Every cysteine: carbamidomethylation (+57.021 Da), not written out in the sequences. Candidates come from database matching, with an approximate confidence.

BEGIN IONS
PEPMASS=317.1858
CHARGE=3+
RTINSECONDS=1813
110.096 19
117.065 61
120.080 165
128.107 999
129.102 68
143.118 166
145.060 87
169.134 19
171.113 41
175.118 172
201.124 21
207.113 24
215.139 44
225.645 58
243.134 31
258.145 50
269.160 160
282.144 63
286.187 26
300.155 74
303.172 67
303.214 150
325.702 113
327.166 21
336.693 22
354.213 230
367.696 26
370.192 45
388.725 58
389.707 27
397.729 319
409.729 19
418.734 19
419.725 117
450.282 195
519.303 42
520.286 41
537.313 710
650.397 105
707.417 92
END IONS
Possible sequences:
1) [+42.0106]-LSGLSFKR	0.99
Molecular formula: C43H72N12O12
Theoretical neutral mass: 948.5393 Da
Error: -3.9 ppm
Cleavages seen: 7 of 7
From protein: MARCKS-related protein (MARCKSL1, P49006)
Residues whose order the peaks leave open: none
Fragment matches: 117.065 (int(SG-CO)), 120.080 (immonium F), 128.107 (a1), 143.118 (int(GL-CO)), 145.060 (int(SG)), 171.113 (int(GL)), 175.118 (y1), 201.124 (int(LS)), 215.139 (a2), 225.645 (y3^2+), 243.134 (b2), 258.145 (int(SGL)), 269.160 (y4^2+), 282.144 (b3-H2O), 286.187 (y2-NH3), 300.155 (b3), 303.214 (y2), 325.702 (y5^2+), 354.213 (y6^2+), 388.725 (y7-H2O^2+), 397.729 (y7^2+), 450.282 (y3), 519.303 (y4-H2O), 520.286 (y4-NH3), 537.313 (y4), 650.397 (y5), 707.417 (y6)

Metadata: Taxonomy: Homo sapiens. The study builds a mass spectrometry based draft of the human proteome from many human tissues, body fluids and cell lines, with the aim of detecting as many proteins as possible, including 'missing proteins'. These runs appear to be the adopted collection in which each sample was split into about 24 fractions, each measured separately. Digestion of the proteins employed trypsin. Fragmentation = HCD.